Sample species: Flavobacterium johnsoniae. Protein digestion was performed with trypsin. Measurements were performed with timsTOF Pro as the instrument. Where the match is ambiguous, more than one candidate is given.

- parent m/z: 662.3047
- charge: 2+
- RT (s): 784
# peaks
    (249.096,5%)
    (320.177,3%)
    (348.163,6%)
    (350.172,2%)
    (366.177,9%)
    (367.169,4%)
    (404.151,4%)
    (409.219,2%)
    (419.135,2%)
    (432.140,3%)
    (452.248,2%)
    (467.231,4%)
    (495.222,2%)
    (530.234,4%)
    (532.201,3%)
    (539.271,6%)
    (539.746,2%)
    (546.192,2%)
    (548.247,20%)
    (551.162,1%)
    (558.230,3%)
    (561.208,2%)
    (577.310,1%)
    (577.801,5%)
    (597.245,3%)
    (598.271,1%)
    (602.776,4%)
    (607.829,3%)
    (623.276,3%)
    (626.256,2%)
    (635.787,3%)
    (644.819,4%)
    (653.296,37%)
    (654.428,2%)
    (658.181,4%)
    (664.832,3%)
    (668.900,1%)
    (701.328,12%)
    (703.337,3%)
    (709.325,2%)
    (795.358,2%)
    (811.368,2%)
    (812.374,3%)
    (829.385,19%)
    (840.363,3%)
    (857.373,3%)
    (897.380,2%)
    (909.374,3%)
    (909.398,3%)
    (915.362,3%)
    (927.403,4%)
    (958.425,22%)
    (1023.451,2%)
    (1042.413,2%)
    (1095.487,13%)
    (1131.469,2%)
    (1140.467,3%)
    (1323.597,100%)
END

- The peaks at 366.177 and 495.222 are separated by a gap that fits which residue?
  The spacing of 129.045 matches glutamate (E), whose residue mass is 129.043.

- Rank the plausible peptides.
    EVHEQYEYAR	high

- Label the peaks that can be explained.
  y3 +YAR (409.219); y5 +YE (701.328); y6 +Q (829.385); y7 +E (958.425); y8 +H (1095.487); y8(2+) (548.247); b3 +EVH (366.177); b4 +E (495.222); b5 +Q (623.276); y6-H2O (811.368); b3-H2O (348.163); b7-H2O (897.380); b9-H2O (1131.469); precursor-H2O(2+) (653.296); precursor (1323.597); internal HEQY (558.230)

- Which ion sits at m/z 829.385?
  m/z 829.385 is y6: the last 6 residues (QYEYAR), charge 1+.